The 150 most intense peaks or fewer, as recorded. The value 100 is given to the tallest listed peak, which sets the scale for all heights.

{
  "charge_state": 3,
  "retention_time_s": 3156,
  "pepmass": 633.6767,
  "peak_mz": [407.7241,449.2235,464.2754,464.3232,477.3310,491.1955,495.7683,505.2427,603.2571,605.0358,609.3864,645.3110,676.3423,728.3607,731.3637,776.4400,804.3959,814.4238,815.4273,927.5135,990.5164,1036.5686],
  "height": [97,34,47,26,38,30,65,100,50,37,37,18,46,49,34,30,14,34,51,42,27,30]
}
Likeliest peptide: FAQMAALAPALPLVGGDTR (60%) or anything else (40%)
Explained peaks: 407.72: y8++, 464.28: y9++, 505.24: y5+, 603.26: b6-NH3+, 804.40: b8+, 927.51: y9+

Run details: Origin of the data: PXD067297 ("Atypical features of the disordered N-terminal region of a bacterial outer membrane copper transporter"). Derived from Caulobacter vibrioides NA1000. The digest was prepared with trypsin. The mass spectrometer used for acquisition was timsTOF Pro.